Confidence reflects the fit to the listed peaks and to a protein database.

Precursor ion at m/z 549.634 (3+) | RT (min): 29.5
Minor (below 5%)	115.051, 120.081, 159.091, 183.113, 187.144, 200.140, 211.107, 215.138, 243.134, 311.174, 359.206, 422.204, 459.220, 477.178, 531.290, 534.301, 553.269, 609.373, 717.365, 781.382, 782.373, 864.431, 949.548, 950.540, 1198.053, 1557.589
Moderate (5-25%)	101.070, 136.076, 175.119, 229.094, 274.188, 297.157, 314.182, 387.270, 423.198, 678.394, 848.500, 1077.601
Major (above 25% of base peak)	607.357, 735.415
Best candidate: GGNIEVGATLGAGYIVR
Estimated probability: 99%
Formula: C72H119N21O23 | Calculated monoisotopic mass: 1645.8788 Da | Intensity explained: 77% | Source protein: Carbohydrate binding domain cbm49 protein (ACA1_245650, L8GK98) | Position in protein: 248-264 | Taxon: Acanthamoeba castellanii | Specificity: one end was not made by the enzyme | Order not fixed by the main ion series: I4-V6, G7-A8, G13-Y14
Marked peaks: 735.415 -> y7, 607.357 -> y5, 678.394 -> y6, 848.500 -> y8, 229.094 -> b3, 387.270 -> y3, 175.119 -> y1, 136.076 -> imm(Y), 274.188 -> y2, 1077.601 -> y11, 243.134 -> internal IE, 187.144 -> internal TL-CO, 115.051 -> b2, 782.373 -> b9-NH3, 949.548 -> y9, 781.382 -> b9-H2O, 215.138 -> internal TL

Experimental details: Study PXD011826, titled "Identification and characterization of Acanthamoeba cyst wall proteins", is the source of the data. The analysed material came from Acanthamoeba castellanii str. Neff. Conditions of this sample: strain: Neff; material: purified mature cyst walls. Proteolysis was carried out with trypsin.